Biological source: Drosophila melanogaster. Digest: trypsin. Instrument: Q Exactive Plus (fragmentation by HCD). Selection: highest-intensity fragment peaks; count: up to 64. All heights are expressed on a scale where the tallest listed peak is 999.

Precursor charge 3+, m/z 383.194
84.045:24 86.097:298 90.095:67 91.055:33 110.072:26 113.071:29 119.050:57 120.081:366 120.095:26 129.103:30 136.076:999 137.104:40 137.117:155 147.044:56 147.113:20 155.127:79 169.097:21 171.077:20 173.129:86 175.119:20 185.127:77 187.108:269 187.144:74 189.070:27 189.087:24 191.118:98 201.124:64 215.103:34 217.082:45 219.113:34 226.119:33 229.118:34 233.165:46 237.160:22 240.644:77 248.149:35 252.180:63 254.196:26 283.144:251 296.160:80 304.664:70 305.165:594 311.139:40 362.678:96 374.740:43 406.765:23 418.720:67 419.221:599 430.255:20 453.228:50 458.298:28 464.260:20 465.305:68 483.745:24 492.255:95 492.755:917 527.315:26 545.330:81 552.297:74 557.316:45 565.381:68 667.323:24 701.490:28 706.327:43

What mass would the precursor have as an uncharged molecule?
Take the m/z, subtract 1.00728, multiply what remains by 3, and you get 1146.560 Da.

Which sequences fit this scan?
{"YFLDER[Label:13C(6)15N(4)]ER[Label:13C(6)15N(4)]": 0.99}

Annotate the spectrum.
Imm-E-H2O: 84.045
Imm-L/I: 86.097
Imm-F: 120.081
Imm-Y: 136.076
y1: 185.127
internal-LD-CO: 201.124
internal-LD: 229.118
y3²⁺: 240.644
a2: 283.144
y2-H2O: 296.160
y4²⁺: 305.165
b2: 311.139
y5²⁺: 362.678
y6²⁺: 419.221
y7-H2O²⁺: 483.745
y7²⁺: 492.755

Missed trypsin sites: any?
It has none.

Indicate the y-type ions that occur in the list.
y1, y3, y4, y5, y6 and y7.

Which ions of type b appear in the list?
b2.

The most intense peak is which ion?
That peak, m/z 136.076, is Imm-Y: the immonium ion of tyrosine.